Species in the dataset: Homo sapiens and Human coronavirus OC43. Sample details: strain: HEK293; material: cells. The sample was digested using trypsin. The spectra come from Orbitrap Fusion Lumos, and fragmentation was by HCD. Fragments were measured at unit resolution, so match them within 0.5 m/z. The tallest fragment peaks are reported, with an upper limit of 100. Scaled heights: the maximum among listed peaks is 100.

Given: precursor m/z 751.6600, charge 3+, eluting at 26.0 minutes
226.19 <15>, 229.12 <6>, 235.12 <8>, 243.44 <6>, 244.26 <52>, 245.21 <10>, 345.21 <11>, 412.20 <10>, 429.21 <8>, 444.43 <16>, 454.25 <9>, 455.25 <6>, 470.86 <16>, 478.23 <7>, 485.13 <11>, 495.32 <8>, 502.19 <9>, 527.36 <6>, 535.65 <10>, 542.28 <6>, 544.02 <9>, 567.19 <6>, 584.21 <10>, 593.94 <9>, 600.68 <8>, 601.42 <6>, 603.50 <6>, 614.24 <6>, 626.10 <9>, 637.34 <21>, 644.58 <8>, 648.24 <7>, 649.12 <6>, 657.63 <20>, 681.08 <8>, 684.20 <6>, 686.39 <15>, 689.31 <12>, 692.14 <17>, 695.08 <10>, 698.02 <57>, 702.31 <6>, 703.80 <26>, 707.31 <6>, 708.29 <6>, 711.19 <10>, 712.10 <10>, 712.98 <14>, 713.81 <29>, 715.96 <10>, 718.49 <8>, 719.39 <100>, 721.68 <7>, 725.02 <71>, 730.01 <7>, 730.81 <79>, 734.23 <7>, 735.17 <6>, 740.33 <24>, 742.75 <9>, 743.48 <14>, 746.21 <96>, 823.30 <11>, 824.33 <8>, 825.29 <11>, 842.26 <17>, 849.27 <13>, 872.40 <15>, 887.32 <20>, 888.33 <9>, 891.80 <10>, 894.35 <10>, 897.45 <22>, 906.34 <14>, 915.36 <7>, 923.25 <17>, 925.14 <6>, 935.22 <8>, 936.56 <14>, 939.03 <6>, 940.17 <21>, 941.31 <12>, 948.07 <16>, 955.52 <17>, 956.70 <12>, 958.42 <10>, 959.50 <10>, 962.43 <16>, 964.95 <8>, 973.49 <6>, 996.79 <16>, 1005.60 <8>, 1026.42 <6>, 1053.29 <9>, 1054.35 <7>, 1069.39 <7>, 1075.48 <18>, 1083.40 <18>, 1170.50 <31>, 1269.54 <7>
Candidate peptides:
* C[Carbamidomethyl]RS[Phospho]VELDLNQAHM[Oxidation]EETPK | 95%
PTMs: carbamidomethylation on C1, phosphorylation on S3 and oxidation on M13 | Chemical formula: C88H146N27O36PS2 | Precursor error: -0.9 ppm | Intensity explained: 28% | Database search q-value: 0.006 | Protein: Maternal embryonic leucine zipper kinase (MELK, Q14680) | Residues the ladder does not order: C1-L6, H12-E15, P17-K18
Peak identities:
* 244.26 = y2
* 345.21 = y3
* 887.32 = y7
* 958.42 = y8
* 544.02 = y9^2
* 600.68 = y10^2
* 657.63 = y11^2
* 825.29 = b6
* 940.17 = b7
* 1053.29 = b8
* 527.36 = b8^2
* 584.21 = b9^2
* 1005.60 = b16^2
* 226.19 = y2-H2O
* 485.13 = b4-H3PO4
* 614.24 = b5-H3PO4
* 695.08 = b5-NH3
* 842.26 = b7-H3PO4
* 923.25 = b7-NH3
* 478.23 = b8-H3PO4^2
* 743.48 = b12-H2O^2
* 719.39 = precursor-H3PO4^3
* 888.33 = y7 M+1
* 941.31 = b7 M+1
* 1054.35 = b8 M+1